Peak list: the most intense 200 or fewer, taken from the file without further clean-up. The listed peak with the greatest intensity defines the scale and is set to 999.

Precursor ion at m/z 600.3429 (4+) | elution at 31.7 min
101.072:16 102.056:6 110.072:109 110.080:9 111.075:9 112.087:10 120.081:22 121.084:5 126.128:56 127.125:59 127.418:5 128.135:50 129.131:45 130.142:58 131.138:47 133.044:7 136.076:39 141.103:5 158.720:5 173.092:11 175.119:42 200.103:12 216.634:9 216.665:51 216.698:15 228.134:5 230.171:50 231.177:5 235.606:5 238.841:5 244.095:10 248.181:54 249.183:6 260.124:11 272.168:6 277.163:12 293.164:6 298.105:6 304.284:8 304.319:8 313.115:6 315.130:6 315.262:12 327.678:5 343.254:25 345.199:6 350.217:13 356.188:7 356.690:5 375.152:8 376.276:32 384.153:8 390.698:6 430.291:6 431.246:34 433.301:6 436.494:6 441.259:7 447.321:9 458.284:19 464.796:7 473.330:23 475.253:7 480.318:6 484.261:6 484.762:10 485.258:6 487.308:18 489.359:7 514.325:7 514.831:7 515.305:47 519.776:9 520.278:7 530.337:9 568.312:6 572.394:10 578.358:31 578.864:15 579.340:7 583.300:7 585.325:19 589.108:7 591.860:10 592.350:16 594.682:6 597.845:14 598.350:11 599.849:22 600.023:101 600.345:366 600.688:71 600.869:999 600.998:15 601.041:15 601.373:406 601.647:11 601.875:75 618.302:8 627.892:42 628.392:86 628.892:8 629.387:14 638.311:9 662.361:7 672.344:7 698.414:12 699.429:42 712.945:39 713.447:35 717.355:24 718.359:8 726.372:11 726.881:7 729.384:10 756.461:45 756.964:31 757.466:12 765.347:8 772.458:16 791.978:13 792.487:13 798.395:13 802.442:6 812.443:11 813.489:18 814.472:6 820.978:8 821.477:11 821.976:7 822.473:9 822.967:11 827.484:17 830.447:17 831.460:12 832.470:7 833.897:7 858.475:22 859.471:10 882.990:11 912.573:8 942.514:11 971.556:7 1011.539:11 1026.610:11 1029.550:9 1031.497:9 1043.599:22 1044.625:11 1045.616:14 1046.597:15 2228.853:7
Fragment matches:
376.276 y1
447.321 y2
464.796 y6^2
514.325 y7^2
578.358 y8^2
627.892 y9^2
712.945 y11^2
756.461 y12^2
791.978 y13^2
431.246 b2
585.325 b4
672.344 b5
729.384 b6
1031.497 b10
430.291 y2-NH3
798.395 b7-H2O
600.345 prec^4
101.072 Q immonium
102.056 E immonium
112.087 R-NH3 immonium
230.171 whole tag
126.128 reporter
127.125 reporter
128.135 reporter
129.131 reporter
130.142 reporter
131.138 reporter
231.177 whole tag M+1
514.831 y7^2 M+1
578.864 y8^2 M+1
713.447 y11^2 M+1
756.964 y12^2 M+1
757.466 y12^2 M+2
Peptide: (tmt)-SNPGSGSASGLVQVRPEVAK(tmt) (secure)
Precursor error: +1.8 ppm; Share of listed intensity explained: 27%; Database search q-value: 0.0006; Observed mass: 2397.342 Da

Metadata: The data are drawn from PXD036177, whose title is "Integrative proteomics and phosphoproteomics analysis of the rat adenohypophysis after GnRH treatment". Source species: Rattus norvegicus. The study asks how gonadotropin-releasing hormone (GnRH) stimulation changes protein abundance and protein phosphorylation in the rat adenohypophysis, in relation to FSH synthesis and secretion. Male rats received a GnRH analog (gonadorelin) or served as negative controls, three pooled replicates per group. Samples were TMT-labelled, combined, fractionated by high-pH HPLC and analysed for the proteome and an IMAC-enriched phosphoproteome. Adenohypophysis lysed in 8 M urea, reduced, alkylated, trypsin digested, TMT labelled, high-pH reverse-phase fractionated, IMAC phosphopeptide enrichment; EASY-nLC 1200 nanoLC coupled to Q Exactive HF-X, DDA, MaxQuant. Sample conditions: material: adenohypophysis; multiplexed conditions: negative control and GnRH (gonadorelin) treated. Digested with trypsin. The method of fragmentation was HCD.